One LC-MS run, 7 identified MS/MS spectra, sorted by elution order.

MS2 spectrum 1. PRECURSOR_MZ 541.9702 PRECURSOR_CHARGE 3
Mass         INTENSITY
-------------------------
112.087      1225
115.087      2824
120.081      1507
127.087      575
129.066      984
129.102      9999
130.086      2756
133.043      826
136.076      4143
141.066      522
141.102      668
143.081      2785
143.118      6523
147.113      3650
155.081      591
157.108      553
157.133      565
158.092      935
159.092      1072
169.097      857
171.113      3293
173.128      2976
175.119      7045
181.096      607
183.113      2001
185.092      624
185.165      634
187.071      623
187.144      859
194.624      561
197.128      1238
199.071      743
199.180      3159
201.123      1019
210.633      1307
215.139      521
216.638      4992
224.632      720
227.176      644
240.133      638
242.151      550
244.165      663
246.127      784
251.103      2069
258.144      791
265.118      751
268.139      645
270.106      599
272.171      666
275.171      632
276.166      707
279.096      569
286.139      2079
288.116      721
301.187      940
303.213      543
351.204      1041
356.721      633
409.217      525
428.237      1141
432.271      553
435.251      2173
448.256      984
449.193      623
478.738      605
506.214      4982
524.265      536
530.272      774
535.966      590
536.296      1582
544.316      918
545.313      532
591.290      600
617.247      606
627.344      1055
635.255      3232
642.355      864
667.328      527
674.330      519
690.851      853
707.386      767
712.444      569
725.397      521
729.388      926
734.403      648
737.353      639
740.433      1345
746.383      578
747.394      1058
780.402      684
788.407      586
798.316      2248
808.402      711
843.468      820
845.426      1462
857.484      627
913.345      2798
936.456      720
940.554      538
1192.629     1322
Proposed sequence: LIDREIISHDTRR
Estimated confidence: near certain, 99%
Explained peaks: y1 (175.119); y3²⁺ (216.638); a2 (199.180); parent-NH3³⁺ (536.296); b6 (740.433); b10 (1192.629); imm R-NH3 (112.087); y10³⁺ (428.237); y12-NH3²⁺ (747.394); b5 (627.344); y1-NH3 (158.092); y11-NH3²⁺ (690.851); y4-NH3 (530.272); b2 (227.176); parent-H2O³⁺ (535.966); y1-H2O (157.108); y3 (432.271); b8 (940.554); y5-NH3 (667.328); b12²⁺ (725.397)

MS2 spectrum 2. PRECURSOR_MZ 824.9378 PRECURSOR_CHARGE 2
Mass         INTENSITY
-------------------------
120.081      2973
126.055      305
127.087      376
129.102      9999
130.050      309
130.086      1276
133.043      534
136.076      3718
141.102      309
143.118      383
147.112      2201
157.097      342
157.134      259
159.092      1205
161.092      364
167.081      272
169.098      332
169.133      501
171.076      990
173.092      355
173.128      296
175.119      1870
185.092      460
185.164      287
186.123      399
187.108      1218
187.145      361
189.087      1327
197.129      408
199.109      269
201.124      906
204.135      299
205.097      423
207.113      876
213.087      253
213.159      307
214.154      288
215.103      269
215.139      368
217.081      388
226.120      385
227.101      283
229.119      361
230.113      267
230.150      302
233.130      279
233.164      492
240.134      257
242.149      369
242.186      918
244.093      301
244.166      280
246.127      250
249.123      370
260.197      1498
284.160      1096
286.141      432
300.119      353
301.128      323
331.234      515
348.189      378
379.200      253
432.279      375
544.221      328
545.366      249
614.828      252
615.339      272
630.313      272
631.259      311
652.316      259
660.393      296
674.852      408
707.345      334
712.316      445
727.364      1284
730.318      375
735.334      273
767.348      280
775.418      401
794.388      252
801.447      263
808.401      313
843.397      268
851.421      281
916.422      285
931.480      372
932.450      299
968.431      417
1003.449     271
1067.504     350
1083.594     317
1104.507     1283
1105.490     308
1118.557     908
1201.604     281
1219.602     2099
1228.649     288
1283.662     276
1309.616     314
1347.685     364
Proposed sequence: STIKTDLDDDITALK
Estimated confidence: near certain, 99%
Explained peaks: y1-H2O (129.102); y1 (147.112); y11 (1219.602); y2 (260.197); b2 (189.087); b10 (1104.507); y1-NH3 (130.086); b3-H2O (284.160); b2-H2O (171.076); y2-H2O (242.186); y10 (1118.557); y3 (331.234); y7 (775.418); y4 (432.279); a2 (161.092); y6 (660.393); y11-H2O (1201.604); y5 (545.366)

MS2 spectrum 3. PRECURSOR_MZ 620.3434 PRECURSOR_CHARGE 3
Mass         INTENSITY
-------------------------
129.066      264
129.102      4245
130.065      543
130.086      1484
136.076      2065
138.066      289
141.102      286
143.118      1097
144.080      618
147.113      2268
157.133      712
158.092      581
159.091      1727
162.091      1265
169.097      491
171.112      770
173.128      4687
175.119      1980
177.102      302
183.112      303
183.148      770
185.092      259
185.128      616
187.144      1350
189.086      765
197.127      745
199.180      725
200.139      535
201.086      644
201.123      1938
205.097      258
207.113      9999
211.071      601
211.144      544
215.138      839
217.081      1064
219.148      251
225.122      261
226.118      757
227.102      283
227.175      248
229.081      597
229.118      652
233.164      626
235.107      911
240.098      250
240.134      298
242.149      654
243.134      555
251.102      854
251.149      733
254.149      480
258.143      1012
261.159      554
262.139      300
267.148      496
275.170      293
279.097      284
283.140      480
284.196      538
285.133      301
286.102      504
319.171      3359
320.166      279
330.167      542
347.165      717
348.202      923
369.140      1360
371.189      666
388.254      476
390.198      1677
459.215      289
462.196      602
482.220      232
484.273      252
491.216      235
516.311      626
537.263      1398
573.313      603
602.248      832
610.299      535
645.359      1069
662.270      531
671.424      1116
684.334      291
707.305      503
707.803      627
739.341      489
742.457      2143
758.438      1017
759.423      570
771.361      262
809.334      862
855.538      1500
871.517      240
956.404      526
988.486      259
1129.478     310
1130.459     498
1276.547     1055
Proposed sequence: SISNKELSELIEQLQK
Estimated confidence: near certain, 99%
Explained peaks: a2 (173.128); y1-H2O (129.102); y1 (147.113); b2 (201.123); y1-NH3 (130.086); y5 (645.359); y6 (758.438); y2-NH3 (258.143); y4 (516.311); b6²⁺ (330.167); y3 (388.254); b2-H2O (183.112); y2 (275.170); b9 (988.486); y7 (871.517)

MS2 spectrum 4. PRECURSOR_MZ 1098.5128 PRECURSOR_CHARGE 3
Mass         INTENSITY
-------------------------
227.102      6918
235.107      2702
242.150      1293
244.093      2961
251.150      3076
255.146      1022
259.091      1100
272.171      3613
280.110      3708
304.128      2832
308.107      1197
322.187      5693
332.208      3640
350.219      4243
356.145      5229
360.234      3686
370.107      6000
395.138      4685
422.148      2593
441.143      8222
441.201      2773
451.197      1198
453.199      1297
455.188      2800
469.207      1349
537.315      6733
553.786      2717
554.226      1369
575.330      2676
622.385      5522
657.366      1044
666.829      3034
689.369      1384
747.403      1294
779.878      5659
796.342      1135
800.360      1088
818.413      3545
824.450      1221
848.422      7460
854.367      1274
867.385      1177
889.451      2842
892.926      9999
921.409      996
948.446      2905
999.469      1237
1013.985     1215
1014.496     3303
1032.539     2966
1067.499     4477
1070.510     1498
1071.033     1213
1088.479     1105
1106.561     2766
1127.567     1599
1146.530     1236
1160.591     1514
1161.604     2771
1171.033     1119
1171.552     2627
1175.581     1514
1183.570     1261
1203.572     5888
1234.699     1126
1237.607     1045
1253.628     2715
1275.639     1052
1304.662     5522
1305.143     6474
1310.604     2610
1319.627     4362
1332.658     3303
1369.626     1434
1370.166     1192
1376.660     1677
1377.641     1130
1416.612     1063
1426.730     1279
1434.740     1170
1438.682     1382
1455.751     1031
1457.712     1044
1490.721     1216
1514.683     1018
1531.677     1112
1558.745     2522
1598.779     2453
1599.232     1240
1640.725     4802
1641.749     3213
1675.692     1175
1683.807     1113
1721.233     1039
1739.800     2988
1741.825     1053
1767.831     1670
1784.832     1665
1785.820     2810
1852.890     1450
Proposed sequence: AYC[Carbamidomethyl]FNPSLSTWNLVSDKQDSLAQC[Carbamidomethyl]ADFR
Estimated confidence: very likely, 90%
Explained peaks: y2 (322.187); y14 (1640.725); b3 (395.138); y9 (1067.499); y23²⁺ (1319.627); y15 (1739.800); b2 (235.107); y11 (1310.604); y24²⁺ (1376.660); y16 (1852.890); y12 (1438.682); y7 (867.385); y6 (796.342); y20²⁺ (1171.033)

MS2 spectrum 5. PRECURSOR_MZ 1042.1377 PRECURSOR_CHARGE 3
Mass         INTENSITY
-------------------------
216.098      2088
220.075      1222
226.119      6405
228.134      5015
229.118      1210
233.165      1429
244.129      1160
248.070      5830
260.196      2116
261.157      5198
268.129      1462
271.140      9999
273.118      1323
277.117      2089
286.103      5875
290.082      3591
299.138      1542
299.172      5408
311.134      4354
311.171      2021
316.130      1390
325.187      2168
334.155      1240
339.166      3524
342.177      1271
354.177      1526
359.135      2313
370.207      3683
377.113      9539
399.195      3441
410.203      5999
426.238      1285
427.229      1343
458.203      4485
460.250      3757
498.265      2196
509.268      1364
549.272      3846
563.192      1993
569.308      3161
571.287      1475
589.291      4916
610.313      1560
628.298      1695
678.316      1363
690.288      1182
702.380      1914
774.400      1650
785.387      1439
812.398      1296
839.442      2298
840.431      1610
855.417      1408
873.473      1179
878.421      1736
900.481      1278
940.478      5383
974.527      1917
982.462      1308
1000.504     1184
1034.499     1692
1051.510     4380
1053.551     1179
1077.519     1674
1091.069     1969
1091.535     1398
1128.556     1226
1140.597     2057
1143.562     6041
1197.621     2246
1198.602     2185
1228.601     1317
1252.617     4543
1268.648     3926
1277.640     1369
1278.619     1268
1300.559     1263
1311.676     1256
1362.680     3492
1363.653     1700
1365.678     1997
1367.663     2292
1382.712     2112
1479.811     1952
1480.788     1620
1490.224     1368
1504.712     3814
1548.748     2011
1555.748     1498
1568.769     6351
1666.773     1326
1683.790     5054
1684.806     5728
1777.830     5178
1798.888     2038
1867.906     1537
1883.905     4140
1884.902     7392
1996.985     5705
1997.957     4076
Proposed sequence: SC[Carbamidomethyl]EWFEPSPQVTATHDGGFLSLEC[Carbamidomethyl]EIK
Estimated confidence: near certain, 99%
Explained peaks: b3 (377.113); y21²⁺ (1143.562); internal PSPQ (410.203); b2 (248.070); y16 (1777.830); y10-H2O²⁺ (589.291); y11 (1252.617); y19²⁺ (1051.510); y4 (549.272); y13 (1504.712); y12 (1367.663); internal PQV (325.187); y2 (260.196); b4 (563.192); y7 (878.421); y5 (678.316); internal PQVT (426.238); a2 (220.075)

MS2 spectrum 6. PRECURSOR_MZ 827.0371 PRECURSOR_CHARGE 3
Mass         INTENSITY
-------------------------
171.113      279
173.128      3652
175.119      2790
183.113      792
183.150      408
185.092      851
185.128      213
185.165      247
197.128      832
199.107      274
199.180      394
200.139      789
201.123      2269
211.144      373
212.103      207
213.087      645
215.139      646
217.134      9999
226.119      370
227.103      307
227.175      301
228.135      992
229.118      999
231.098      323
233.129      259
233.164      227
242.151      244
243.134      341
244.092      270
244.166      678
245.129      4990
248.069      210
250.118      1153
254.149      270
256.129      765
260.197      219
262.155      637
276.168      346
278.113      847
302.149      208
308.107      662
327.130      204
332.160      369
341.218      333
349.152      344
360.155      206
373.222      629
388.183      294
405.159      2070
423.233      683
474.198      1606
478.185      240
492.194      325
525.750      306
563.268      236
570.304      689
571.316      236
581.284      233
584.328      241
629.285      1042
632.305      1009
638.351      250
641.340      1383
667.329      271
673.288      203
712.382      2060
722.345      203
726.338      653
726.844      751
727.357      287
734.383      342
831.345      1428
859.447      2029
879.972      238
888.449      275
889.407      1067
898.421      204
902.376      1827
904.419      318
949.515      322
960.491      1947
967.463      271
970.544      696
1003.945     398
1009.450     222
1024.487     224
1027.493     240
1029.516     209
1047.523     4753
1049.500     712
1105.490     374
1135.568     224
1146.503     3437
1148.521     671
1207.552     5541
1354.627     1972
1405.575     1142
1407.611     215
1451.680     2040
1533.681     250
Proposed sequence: IDPFGGDPFKGSDPFASDC[Carbamidomethyl]FFR
Estimated confidence: very likely, 90%
Explained peaks: y9 (1146.503); y1 (175.119); a2 (201.123); y7 (902.376); y6 (831.345); y12 (1405.575); y15²⁺ (889.407); y4 (629.285); b2 (229.118); y18²⁺ (1003.945); y13 (1533.681)

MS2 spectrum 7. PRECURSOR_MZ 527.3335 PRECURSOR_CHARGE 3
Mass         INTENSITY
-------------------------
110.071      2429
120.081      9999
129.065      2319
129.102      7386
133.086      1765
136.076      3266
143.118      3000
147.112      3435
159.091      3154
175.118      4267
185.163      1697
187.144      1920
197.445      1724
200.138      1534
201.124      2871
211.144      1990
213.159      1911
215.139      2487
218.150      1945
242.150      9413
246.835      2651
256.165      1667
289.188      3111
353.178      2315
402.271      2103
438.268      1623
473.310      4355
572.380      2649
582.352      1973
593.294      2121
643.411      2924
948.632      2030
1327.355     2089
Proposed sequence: AGIIQVLLEAVAIAAK
Estimated confidence: near certain, 99%
Explained peaks: b3 (242.150); y1-H2O (129.102); y5 (473.310); y1 (147.112); y3 (289.188); y7 (643.411); y2-NH3 (201.124); y6 (572.380); b2 (129.065); y4 (402.271); b6 (582.352); y2 (218.150); internal AIA (256.165); y2-H2O (200.138)

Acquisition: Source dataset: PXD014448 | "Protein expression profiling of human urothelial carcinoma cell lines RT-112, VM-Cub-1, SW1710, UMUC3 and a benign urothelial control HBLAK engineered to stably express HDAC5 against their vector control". The sample comes from Homo sapiens. Recorded for this sample: strain: VM-CUB-1; material: cultured cells; genotype: empty vector control; health: urothelial carcinoma; medium: DMEM GlutaMAX with 10% fetal calf serum. The digestion used trypsin. How were the spectra acquired? On Q Exactive, using HCD.